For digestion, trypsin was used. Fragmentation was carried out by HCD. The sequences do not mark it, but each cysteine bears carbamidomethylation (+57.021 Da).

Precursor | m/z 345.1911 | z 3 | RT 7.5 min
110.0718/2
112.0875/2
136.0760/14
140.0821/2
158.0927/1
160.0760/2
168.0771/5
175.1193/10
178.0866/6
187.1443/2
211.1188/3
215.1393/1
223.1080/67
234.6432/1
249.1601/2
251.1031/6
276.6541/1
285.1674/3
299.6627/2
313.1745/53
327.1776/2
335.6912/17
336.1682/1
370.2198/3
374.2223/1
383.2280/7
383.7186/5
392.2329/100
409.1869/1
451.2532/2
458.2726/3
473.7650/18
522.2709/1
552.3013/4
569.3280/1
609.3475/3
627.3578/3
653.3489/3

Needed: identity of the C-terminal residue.
Arginine, written R.

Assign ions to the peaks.
imm(H) = 110.0718; imm(R-NH3) = 112.0875; imm(Y) = 136.0760; y1-NH3 = 158.0927; y1 = 175.1193; internal LT-CO = 187.1443; internal LT = 215.1393; a2 = 223.1080; y3^2 = 234.6432; b2 = 251.1031; y4-NH3^2 = 276.6541; y4^2 = 285.1674; y5-NH3^2 = 327.1776; y5^2 = 335.6912; y6-H2O^2 = 383.2280; y6-NH3^2 = 383.7186; y6^2 = 392.2329; y3-NH3 = 451.2532; y7^2 = 473.7650; y4-NH3 = 552.3013; y4 = 569.3280; y5-NH3 = 653.3489

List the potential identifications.
SYLTTHRR (0.99)

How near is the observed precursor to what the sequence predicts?
Taking 345.1894 as the calculated m/z, the error equals +4.8 ppm.